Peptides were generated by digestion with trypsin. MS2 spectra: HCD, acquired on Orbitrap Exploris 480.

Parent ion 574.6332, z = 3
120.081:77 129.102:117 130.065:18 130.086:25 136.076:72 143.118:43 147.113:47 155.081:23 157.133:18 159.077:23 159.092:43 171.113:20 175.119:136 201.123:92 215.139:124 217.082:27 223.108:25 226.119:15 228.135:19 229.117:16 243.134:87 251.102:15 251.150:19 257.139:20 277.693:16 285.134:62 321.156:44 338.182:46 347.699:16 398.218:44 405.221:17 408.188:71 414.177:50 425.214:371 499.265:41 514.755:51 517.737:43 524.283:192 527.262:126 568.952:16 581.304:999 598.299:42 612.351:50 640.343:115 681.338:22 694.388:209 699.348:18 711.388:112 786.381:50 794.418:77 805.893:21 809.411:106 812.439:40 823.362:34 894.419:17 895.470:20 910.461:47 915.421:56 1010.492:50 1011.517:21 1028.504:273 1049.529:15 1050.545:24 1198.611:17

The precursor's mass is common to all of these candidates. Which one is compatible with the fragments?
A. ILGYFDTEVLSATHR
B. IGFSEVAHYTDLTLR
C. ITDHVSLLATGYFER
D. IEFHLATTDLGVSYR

D.

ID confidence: 99%
What each peak is: {"581.304": "y5", "425.214": "y3", "1028.504": "b9", "694.388": "y6", "524.283": "y4", "175.119": "y1", "527.262": "b4", "215.139": "a2", "640.343": "b5", "711.388": "b6", "809.411": "y7", "201.123": "internal-DL-CO", "243.134": "b2", "120.081": "imm F", "794.418": "b7-H2O", "136.076": "imm Y", "408.188": "y3-NH3", "285.134": "internal-FH", "514.755": "b9++", "414.177": "internal-EFH", "1010.492": "b9-H2O", "612.351": "a5", "910.461": "y8", "338.182": "y2", "398.218": "internal-FHL", "321.156": "y2-NH3", "143.118": "internal-LG-CO", "499.265": "a4", "812.439": "b7", "217.082": "internal-TD", "223.108": "internal-SY-CO", "1011.517": "y9", "171.113": "internal-LG", "895.470": "b8-H2O", "257.139": "internal-FH-CO", "251.150": "internal-HL", "1198.611": "b11", "568.952": "p-NH3+++", "229.117": "internal-DL", "347.699": "y6++", "251.102": "internal-SY"}